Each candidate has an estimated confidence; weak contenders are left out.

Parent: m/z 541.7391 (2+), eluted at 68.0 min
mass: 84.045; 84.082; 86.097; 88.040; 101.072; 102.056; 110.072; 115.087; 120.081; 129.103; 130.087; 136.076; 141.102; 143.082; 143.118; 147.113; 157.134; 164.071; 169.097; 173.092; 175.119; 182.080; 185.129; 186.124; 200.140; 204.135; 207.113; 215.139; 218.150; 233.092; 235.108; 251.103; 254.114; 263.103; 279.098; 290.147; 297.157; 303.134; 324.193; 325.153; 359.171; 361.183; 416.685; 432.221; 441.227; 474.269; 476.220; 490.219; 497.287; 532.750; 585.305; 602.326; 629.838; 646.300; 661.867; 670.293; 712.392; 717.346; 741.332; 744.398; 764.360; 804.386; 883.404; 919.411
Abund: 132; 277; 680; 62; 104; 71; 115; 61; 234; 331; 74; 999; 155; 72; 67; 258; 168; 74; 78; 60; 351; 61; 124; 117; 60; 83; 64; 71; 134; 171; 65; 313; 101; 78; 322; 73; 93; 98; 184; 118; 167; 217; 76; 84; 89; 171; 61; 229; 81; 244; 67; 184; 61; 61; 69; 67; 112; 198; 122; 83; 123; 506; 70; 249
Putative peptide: YDSDQLADR (strong, 90%)
Monoisotopic mass: 1081.4676 Da
Precursor error: -3.7 ppm
Explained intensity: 47%
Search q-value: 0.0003
Measured neutral mass: 1081.464 Da
Stretches of unproven order: S3-D4
Labelled peaks:
  84.045 imm(Q-NH3)
  86.097 imm(L/I)
  88.040 imm(D)
  101.072 imm(Q)
  136.076 imm(Y)
  157.134 internal-LA-CO
  175.119 y(1)
  185.129 internal-LA
  251.103 a(2)
  279.098 b(2)
  290.147 y(2)
  361.183 y(3)
  474.269 y(4)
  585.305 y(5)-NH3
  602.326 y(5)
  804.386 y(7)
  919.411 y(8)

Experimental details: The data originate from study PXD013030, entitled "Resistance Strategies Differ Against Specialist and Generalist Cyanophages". Cleavage enzyme: trypsin. Fragmentation: HCD; instrument: Q Exactive.